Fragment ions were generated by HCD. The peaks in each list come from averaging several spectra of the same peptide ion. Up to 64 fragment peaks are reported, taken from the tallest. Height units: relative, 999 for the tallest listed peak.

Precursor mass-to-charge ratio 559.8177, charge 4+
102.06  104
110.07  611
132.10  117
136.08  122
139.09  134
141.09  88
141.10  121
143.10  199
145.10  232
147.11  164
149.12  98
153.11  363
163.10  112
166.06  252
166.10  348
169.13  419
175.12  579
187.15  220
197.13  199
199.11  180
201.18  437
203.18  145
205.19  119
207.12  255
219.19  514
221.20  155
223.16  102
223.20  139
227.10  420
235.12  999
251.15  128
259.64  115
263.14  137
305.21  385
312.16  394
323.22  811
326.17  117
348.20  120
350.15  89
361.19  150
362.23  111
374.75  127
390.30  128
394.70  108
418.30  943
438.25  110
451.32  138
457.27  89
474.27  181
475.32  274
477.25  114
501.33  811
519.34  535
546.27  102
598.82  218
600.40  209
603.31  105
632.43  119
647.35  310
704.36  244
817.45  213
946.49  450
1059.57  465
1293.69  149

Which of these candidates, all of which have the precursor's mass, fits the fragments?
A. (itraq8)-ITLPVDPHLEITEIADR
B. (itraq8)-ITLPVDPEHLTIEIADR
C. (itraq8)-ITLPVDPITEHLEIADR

Select A ((itraq8)-ITLPVDPHLEITEIADR). The matched b and y ions number 14 for A, 11 for B and 11 for C.

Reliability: high, 99%
Ion assignments: 102.06 imm E, 110.07 imm H, 175.12 y1, 305.21 cleaved tag, 312.16 internal-PVD, 348.20 internal-PHL, 350.15 internal-DPH, 361.19 y3, 390.30 a1, 418.30 b1, 457.27 internal-LEIT, 474.27 y4, 477.25 internal-PHLE, 501.33 b2-H2O, 519.34 b2, 546.27 internal-PVDPH, 598.82 y10²⁺, 603.31 y5, 632.43 b3, 647.35 y11²⁺, 704.36 y6, 817.45 y7, 946.49 y8, 1059.57 y9, 1293.69 y11